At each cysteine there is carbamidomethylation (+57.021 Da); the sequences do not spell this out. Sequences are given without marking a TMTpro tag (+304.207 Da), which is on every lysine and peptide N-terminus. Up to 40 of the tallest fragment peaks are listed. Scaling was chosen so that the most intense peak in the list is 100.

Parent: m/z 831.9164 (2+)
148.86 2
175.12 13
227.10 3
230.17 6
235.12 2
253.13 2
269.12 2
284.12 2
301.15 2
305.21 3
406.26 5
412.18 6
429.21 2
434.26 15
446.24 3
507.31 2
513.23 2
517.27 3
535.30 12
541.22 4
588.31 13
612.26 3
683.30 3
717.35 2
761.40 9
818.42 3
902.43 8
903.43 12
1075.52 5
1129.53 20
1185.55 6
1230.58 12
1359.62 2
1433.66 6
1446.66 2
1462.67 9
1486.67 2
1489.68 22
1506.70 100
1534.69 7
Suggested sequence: ETPEGQEAAAAER 0.99
Modifications: only the fixed ones
Molecular formula: C62[13C]7H112N18[15N]2O27
Monoisotopic mass: 1661.8181 Da
Matched intensity: 39%
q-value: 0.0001
Source protein: Probable RNA polymerase II nuclear localization protein SLC7A6OS (Slc7a6os, Q7TPE5)
Taxon: Mus musculus
Ions assigned: 175.12: y1, 284.12: int PEG, 305.21: cleaved tag, 406.26: a1, 412.18: int PEGQ, 429.21: y4-NH3, 434.26: b1, 446.24: y4, 507.31: a2, 517.27: y5, 535.30: b2, 541.22: int PEGQE, 588.31: y6, 612.26: int PEGQEA, 717.35: y7, 761.40: b4, 818.42: b5, 902.43: y9, 1075.52: b7, 1129.53: b8-NH3

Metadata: Sample source (organism): Mus musculus. The sample: material: chondrocytes; extract: total protein (unenriched); fraction: 12. The peptides come from proteins digested with trypsin. Note that the instrument was Orbitrap Fusion Lumos.